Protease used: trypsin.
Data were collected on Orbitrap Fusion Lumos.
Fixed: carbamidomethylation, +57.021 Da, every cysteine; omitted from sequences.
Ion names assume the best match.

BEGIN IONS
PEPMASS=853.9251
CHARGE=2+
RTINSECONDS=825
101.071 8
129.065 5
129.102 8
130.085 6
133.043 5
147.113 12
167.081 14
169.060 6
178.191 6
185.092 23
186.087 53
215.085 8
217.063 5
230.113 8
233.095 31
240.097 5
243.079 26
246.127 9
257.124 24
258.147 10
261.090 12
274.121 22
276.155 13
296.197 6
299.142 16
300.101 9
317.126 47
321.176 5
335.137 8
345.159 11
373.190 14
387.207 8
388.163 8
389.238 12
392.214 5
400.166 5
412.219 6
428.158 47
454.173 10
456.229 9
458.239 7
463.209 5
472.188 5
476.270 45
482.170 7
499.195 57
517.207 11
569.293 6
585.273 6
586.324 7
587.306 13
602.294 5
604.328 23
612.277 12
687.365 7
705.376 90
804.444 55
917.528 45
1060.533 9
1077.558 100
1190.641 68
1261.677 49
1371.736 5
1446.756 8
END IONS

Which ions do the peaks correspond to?
ion	m/z
imm Q	101.071
y1-H2O	129.102
y1-NH3	130.085
imm C(cam)	133.043
y1	147.113
GQ internal	186.087
TQ internal	230.113
a2	233.095
b2-H2O	243.079
LC-CO internal	246.127
GQA internal	257.124
y2-H2O	258.147
b2	261.090
LC internal	274.121
y2	276.155
b3-H2O	300.101
MGQ internal	317.126
ALC internal	345.159
CLV internal	373.190
LCL internal	387.207
MGQA internal	388.163
y3	389.238
b4-H2O	428.158
ALCL internal	458.239
y4	476.270
b5-H2O	499.195
b5	517.207
y5-H2O	586.324
y5-NH3	587.306
y5	604.328
b6-H2O	612.277
y6-H2O	687.365
y6	705.376
y7	804.444
y8	917.528
y9-NH3	1060.533
y9	1077.558
y10	1190.641
y11	1261.677
y12-H2O	1371.736
y13	1446.756

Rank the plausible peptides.
EMGQALCLVTQSLEK (prob. 99%)

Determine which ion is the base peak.
The peak at m/z 1077.558 belongs to y9, i.e. the last 9 residues (CLVTQSLEK), charge 1+.

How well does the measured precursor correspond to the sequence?
Since the calculated m/z is 853.9262, the error works out to -1.3 ppm.